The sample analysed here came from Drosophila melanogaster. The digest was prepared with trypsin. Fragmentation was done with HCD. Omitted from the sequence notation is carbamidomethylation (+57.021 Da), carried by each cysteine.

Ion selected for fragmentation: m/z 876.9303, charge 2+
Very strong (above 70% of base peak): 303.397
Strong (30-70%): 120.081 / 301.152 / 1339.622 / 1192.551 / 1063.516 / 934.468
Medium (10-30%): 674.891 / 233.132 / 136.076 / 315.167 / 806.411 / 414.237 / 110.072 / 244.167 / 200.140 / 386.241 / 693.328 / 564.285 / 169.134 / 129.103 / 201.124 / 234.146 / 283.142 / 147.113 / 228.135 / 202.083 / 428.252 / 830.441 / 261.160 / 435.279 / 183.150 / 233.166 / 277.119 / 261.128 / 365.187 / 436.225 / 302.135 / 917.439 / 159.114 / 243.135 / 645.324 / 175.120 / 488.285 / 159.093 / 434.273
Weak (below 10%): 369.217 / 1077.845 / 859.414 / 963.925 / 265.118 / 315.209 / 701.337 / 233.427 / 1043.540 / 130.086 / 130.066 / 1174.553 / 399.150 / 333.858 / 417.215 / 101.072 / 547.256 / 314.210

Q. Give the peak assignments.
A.
120.081 imm. F
301.152 b3
1339.622 y11
1192.551 y10
1063.516 y9
934.468 y8
315.167 internal SNL
806.411 y7
414.237 b4
200.140 internal NL-CO
386.241 a4
693.328 y6
564.285 y5
129.103 y1-H2O
234.146 y2
283.142 b3-H2O
147.113 y1
228.135 internal NL
202.083 internal SN
261.160 internal LF
233.166 internal LF-CO
277.119 internal FE
365.187 y3
436.225 y4
917.439 y8-NH3
159.114 a2
243.135 internal LE
130.086 y1-NH3
1174.553 y10-H2O
101.072 imm. Q
547.256 y5-NH3

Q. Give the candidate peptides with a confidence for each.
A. VSNLFEEQLEQAMSK [very strong, 99%]

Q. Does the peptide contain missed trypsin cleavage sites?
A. The peptide contains none.

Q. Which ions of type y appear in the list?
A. y1, y2, y3, y4, y5, y6, y7, y8, y9, y10 and y11.

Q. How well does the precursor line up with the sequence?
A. Expected m/z 876.9273; deviation +3.4 ppm.